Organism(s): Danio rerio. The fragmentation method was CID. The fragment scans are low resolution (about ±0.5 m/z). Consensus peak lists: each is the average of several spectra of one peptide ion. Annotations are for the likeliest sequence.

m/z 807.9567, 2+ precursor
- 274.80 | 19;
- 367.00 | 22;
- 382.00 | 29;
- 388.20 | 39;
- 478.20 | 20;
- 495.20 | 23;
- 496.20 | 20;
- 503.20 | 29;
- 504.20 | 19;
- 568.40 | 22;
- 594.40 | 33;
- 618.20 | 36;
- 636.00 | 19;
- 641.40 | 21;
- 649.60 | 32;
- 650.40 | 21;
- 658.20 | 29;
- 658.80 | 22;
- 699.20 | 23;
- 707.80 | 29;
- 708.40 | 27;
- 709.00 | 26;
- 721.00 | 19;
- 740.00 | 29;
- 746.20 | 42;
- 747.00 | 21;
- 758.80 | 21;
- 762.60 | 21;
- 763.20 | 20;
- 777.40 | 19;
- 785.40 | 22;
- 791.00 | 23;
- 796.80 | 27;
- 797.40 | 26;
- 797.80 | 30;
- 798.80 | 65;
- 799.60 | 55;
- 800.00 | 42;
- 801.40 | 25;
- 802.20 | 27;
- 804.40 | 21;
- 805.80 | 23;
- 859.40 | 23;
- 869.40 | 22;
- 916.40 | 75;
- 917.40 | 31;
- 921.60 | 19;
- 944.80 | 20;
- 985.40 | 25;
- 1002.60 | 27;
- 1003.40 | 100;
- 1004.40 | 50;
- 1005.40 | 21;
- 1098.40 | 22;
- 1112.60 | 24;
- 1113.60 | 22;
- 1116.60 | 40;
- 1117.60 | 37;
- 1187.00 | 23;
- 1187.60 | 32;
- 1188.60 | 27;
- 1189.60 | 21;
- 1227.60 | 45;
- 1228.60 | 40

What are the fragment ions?
1003.40 is y10, 916.40 is y9, 798.80 is precursor-H2O^2, 1004.40 is y10 M+1, 1227.60 is b12, 746.20 is y7, 1116.60 is y11, 1228.60 is b12 M+1, 388.20 is y4, 618.20 is y6, 594.40 is y12^2, 1187.60 is y12, 917.40 is y9 M+1, 503.20 is y5, 707.80 is y14^2, 1188.60 is y12 M+1, 1112.60 is b11, 859.40 is y8, 869.40 is b9

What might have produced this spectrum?
VTVQALSGLKDDLAGK
Chance of being right: 99%

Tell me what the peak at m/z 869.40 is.
The signal at m/z 869.40 is annotated b9: the first 9 residues (VTVQALSGL), charge 1+.

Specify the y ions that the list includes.
y4, y5, y6, y7, y8, y9, y10, y11, y12 and y14.

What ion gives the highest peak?
At m/z 1003.40: y10, corresponding to the last 10 residues (SGLKDDLAGK), charge 1+.

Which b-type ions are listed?
b9, b11 and b12.